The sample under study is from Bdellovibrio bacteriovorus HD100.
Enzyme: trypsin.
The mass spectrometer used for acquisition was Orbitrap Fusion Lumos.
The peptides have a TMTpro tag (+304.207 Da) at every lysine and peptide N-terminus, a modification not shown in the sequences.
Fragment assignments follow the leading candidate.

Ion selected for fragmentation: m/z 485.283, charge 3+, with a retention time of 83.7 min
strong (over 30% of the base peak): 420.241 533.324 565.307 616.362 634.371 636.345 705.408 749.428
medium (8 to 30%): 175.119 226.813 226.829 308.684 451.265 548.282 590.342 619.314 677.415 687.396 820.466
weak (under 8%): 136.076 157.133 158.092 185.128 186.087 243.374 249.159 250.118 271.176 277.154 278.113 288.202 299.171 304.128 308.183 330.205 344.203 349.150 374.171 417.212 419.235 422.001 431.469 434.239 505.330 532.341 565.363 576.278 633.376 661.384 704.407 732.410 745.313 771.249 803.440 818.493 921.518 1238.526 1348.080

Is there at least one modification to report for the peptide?
Negative.

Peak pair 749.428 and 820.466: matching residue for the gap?
The two peaks differ by 71.038; this matches alanine (A), residue mass 71.037.

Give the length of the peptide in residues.
Residues: 10.

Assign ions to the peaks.
136.08 = imm Y, 157.13 = internal AL-CO, 158.09 = y1-NH3, 175.12 = y1, 185.13 = internal AL, 186.09 = internal AN, 249.16 = internal YL-CO, 250.12 = internal NY-CO, 271.18 = y2-NH3, 277.15 = internal YL, 278.11 = internal NY, 288.20 = y2, 299.17 = internal LAN, 349.15 = internal ANY, 420.24 = b1, 434.24 = y3-NH3, 451.27 = y3, 505.33 = a2, 533.32 = b2, 548.28 = y4-NH3, 565.31 = y4, 616.36 = b3-H2O, 619.31 = y5-NH3, 634.37 = b3, 636.35 = y5, 677.42 = a4, 687.40 = b4-H2O, 705.41 = b4, 749.43 = y6, 803.44 = y7-NH3, 818.49 = b5, 820.47 = y7, 921.52 = y8

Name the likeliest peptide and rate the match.
DITALANYLR (0.99)

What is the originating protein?
Alpha-beta hydrolase superfamily protein (Bd0201, Q6MR93), residues 219 to 228.